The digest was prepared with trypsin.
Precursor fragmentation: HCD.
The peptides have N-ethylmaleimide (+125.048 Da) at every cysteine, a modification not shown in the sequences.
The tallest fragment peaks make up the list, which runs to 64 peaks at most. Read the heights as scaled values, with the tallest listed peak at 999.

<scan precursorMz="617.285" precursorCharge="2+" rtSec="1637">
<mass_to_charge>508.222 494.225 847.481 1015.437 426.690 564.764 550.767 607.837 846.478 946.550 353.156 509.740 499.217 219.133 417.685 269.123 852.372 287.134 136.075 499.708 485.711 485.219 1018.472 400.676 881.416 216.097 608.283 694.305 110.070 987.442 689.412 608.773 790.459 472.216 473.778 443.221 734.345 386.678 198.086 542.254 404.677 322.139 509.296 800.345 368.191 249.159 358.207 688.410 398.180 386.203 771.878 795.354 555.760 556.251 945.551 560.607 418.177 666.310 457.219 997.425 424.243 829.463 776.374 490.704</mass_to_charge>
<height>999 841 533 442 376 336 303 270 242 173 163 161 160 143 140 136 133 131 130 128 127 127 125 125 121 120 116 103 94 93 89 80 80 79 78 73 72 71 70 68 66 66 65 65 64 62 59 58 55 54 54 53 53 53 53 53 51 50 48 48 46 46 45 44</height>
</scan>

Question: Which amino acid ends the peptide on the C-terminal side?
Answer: S, serine.

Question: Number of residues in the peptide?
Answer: Length: 11 residues.

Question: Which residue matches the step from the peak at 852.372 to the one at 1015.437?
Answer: The two peaks differ by 163.065; this matches tyrosine (Y), residue mass 163.063.

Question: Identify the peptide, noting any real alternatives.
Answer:
#1 TNHFGHTGYIS (0.99)

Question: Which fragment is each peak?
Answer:
  508.22 b(9)++
  1015.44 b(9)
  426.69 b(8)++
  564.76 b(10)++
  353.16 b(3)
  509.74 y(9)++
  499.22 b(9)-H2O++
  219.13 y(2)
  417.69 b(8)-H2O++
  852.37 b(8)
  136.08 imm Y
  499.71 b(9)-NH3++
  1018.47 y(9)
  881.42 y(8)
  216.10 b(2)
  608.28 p-H2O++
  694.31 b(6)
  110.07 imm H
  987.44 a(9)
  608.77 p-NH3++
  734.35 y(7)
  198.09 b(2)-H2O
  322.14 TGY internal
  398.18 b(7)++
  795.35 b(7)
  555.76 b(10)-H2O++
  556.25 b(10)-NH3++
  418.18 b(8)-NH3++
  666.31 a(6)
  997.43 b(9)-H2O

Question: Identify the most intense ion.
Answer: m/z 508.222 is identified as b(9)++, representing the first 9 residues (TNHFGHTGY), charge 2+.

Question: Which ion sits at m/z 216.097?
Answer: For m/z 216.097, the assignment is b(2): the first 2 residues (TN), charge 1+.